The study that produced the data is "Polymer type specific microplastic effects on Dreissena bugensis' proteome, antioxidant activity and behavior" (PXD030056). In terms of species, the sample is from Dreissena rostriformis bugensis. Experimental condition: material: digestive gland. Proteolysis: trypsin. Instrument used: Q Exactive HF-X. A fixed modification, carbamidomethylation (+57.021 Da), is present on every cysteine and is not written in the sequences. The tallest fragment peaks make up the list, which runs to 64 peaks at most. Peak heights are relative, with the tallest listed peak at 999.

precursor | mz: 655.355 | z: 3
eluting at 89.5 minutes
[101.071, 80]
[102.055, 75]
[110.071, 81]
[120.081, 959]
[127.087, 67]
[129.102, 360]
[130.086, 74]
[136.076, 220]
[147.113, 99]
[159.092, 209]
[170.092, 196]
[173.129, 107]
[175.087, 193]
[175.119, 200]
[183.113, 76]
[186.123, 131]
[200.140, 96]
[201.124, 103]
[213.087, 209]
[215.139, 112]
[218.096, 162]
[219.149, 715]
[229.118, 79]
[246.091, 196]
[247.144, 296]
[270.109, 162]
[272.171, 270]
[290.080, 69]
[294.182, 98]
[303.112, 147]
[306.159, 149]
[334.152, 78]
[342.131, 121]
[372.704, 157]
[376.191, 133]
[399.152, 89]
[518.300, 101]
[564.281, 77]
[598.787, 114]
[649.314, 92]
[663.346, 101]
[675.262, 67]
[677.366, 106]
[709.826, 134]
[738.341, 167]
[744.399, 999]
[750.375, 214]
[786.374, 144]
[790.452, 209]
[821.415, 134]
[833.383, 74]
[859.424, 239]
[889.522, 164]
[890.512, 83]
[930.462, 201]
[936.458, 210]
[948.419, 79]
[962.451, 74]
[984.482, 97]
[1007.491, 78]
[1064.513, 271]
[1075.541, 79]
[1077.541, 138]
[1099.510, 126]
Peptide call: GAKVEYQDALVLLCEKK (confidence 0.90)
PTMs: only the fixed ones; Formula: C87H146N22O27S; Monoisotopic mass: 1963.0448 Da; Bonds covered: 6 of 16; From protein: Heat shock protein 60 (DPMN_062056, A0A9D4HIY9); Measured neutral mass: 1963.043 Da; Order taken from the database: G1-A9, C14-K16
What each peak is:
[101.071, 80] "a2"
[102.055, 75] "Imm-E"
[110.071, 81] "?"
[120.081, 959] "b3-H2O++"
[127.087, 67] "?"
[129.102, 360] "y1-H2O"
[130.086, 74] "y1-NH3"
[136.076, 220] "Imm-Y"
[147.113, 99] "y1"
[159.092, 209] "?"
[170.092, 196] "?"
[173.129, 107] "?"
[175.087, 193] "?"
[175.119, 200] "?"
[183.113, 76] "?"
[186.123, 131] "?"
[200.140, 96] "?"
[201.124, 103] "?"
[213.087, 209] "?"
[215.139, 112] "?"
[218.096, 162] "?"
[219.149, 715] "?"
[229.118, 79] "?"
[246.091, 196] "?"
[247.144, 296] "?"
[270.109, 162] "?"
[272.171, 270] "?"
[290.080, 69] "?"
[294.182, 98] "?"
[303.112, 147] "?"
[306.159, 149] "?"
[334.152, 78] "?"
[342.131, 121] "?"
[372.704, 157] "?"
[376.191, 133] "?"
[399.152, 89] "?"
[518.300, 101] "?"
[564.281, 77] "y4"
[598.787, 114] "?"
[649.314, 92] "?"
[663.346, 101] "?"
[675.262, 67] "?"
[677.366, 106] "y5"
[709.826, 134] "?"
[738.341, 167] "?"
[744.399, 999] "?"
[750.375, 214] "?"
[786.374, 144] "?"
[790.452, 209] "y6"
[821.415, 134] "?"
[833.383, 74] "?"
[859.424, 239] "?"
[889.522, 164] "y7"
[890.512, 83] "?"
[930.462, 201] "?"
[936.458, 210] "?"
[948.419, 79] "?"
[962.451, 74] "b9"
[984.482, 97] "?"
[1007.491, 78] "?"
[1064.513, 271] "?"
[1075.541, 79] "b10"
[1077.541, 138] "?"
[1099.510, 126] "?"
Another precursor seems to contribute: FLDLGPDEFADPETNKR (3+, m/z 655.32): y1 175.119, y6 744.399, y7 859.424, y8 930.462, y9 1077.541